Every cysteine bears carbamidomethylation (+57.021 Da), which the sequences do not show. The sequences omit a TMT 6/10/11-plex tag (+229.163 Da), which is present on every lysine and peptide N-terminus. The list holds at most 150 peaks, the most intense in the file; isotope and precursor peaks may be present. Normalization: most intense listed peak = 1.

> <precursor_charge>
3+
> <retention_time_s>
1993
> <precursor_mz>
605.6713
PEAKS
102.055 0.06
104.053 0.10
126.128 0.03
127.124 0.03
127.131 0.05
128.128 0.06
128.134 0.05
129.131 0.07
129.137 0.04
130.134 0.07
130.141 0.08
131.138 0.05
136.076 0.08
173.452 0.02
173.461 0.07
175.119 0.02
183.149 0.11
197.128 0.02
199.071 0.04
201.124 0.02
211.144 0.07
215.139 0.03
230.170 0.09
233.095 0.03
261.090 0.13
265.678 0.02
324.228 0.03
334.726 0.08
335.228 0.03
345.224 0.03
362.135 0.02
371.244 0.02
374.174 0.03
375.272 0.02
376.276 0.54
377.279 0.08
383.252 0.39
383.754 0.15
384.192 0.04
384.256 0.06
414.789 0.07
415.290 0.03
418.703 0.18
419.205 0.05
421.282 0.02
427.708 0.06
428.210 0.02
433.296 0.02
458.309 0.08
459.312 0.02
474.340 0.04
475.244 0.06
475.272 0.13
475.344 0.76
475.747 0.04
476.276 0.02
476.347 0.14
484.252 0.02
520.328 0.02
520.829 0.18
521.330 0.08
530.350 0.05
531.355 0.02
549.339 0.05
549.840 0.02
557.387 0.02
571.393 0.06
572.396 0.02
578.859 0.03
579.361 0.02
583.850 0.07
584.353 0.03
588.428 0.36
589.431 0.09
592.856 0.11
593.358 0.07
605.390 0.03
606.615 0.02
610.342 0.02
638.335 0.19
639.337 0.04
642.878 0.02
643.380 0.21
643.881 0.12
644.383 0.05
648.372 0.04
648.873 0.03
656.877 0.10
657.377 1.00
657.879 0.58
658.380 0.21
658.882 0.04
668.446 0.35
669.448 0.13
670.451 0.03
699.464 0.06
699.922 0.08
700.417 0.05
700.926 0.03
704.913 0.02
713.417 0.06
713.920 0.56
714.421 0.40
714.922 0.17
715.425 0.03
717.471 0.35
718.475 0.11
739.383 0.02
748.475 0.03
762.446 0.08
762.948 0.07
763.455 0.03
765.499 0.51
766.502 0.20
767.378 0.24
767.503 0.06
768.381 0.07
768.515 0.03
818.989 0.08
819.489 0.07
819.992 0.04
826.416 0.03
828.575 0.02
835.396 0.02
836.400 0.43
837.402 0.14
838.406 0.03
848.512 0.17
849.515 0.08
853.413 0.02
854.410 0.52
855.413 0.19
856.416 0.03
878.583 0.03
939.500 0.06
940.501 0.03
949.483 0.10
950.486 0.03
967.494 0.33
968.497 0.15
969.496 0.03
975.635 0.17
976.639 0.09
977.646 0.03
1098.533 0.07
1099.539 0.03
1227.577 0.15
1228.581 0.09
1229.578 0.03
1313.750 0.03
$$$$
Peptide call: SSAYESLMEIVK (99%)
Modifications: only the fixed ones | Elemental formula: C75[13C]8H137N15[15N]2O25S | Explained intensity: 44% | From protein: Importin subunit beta-1 (KPNB1, Q14974) | Residues: 526-537 | Taxon: Homo sapiens | Observed mass: 1813.992 Da | Stretches of unproven order: S1-A3
Fragment annotation:
- 102.055: E immonium
- 104.053: M immonium
- 126.128: tag reporter
- 127.124: tag reporter
- 127.131: tag reporter
- 128.128: tag reporter
- 128.134: tag reporter
- 129.131: tag reporter
- 129.137: tag reporter
- 130.134: tag reporter
- 130.141: tag reporter
- 131.138: tag reporter
- 136.076: Y immonium
- 201.124: int. SL
- 230.170: whole tag
- 233.095: int. ME-CO
- 261.090: int. ME
- 374.174: int. LME
- 376.276: y1
- 377.279: y1 13C
- 475.272: b3
- 475.344: y2
- 476.276: b3 13C
- 476.347: y2 13C
- 588.428: y3
- 589.431: y3 13C
- 610.342: a4
- 638.335: b4
- 639.337: b4 13C
- 699.464: y4-H2O
- 717.471: y4
- 718.475: y4 13C
- 739.383: a5
- 767.378: b5
- 768.381: b5 13C
- 826.416: a6
- 836.400: b6-H2O
- 837.402: b6-H2O 13C
- 838.406: b6-H2O 13C2
- 848.512: y5
- 849.515: y5 13C
- 854.410: b6
- 855.413: b6 13C
- 856.416: b6 13C2
- 939.500: a7
- 940.501: a7 13C
- 949.483: b7-H2O
- 950.486: b7-H2O 13C
- 967.494: b7
- 968.497: b7 13C
- 969.496: b7 13C2
- 1098.533: b8
- 1099.539: b8 13C
- 1227.577: b9
- 1228.581: b9 13C
- 1229.578: b9 13C2

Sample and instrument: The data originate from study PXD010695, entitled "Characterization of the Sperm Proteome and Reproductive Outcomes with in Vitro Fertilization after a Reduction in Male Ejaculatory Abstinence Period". The specimen is from Homo sapiens. Sample conditions: material: sperm from semen; clinical group: normal. Peptides were produced with trypsin as the protease. Instrument: Orbitrap Fusion (fragmentation by HCD).